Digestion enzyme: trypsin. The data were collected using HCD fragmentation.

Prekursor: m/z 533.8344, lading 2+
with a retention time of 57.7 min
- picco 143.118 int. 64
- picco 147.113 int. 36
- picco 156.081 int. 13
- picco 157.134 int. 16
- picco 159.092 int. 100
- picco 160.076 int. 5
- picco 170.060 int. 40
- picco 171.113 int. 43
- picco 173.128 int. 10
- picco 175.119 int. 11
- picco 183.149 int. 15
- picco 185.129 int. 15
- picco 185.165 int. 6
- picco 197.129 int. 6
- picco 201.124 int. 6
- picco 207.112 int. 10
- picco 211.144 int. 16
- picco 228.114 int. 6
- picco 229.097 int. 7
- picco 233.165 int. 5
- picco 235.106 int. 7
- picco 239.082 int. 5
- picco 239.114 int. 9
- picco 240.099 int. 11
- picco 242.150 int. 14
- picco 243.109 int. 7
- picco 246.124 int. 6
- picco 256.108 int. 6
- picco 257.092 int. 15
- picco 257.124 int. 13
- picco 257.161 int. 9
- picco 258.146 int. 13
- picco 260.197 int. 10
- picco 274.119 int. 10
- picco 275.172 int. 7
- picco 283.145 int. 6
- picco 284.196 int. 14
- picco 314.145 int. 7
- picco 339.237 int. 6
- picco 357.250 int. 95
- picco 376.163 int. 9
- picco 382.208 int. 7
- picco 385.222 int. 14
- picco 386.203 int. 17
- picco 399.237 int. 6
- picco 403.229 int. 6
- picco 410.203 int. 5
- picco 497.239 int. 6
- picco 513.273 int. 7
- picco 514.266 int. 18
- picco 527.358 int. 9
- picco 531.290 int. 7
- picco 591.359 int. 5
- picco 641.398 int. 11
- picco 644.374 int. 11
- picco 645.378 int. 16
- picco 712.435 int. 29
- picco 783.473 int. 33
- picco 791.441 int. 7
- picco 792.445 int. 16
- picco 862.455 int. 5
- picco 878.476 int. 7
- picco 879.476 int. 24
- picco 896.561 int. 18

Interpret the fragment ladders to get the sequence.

The precursor has m/z 533.8344 and charge 2+, which gives a neutral mass of 1065.654 Da.

The y ladder begins at 19.018 (water plus a proton) and is read from the C-terminus:
y1 147.113: +128.095 = K
y2 260.197: +113.084 = L/I
y3 357.250: +97.053 = P
y5 527.358: +170.108 = a gap (could be A + V, or G + L/I, in either order)
y6 641.398: +114.040 = N
y7 712.435: +71.037 = A
y8 783.473: +71.038 = A
y9 896.561: +113.088 = L/I
Difference between MH+ and the last y ion: 170.10 = a gap (could be A + V, or G + L/I, in either order)

b series, N-terminal residue first, counted from a proton (1.007):
b2 171.113: +170.106 = a gap (could be A + V, or G + L/I, in either order)
b3 284.196: +113.083 = L/I

Putting the steps together: [170.106]LAAN[170.108]PLK. This is not a full sequence. Mass does not tell L from I, so L stands for either.

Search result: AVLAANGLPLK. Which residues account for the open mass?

AV weighs 170.106, for the gap of 170.106.
GL weighs 170.106, for the gap of 170.108.
The whole peptide comes to 1065.655 Da, against 1065.654 measured.

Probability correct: 99%
Annotated peaks: 147.113 y1 +K | 260.197 y2 +L | 357.250 y3 +P | 527.358 y5 +GL | 641.398 y6 +N | 712.435 y7 +A | 783.473 y8 +A | 896.561 y9 +L | 171.113 b2 +AV | 284.196 b3 +L | 339.237 y3-H2O | 143.118 a2 | 243.109 int(ANG) | 257.124 int(AAN) | 314.145 int(AANG) | 382.208 int(NGLP)
Probably mixed in: WSFLQQQK (2+, m/z 532.78): 274.119 b2 | 275.172 y2 | 403.229 y3 | 531.290 y4 | 644.374 y5 | 791.441 y6 | 878.476 y7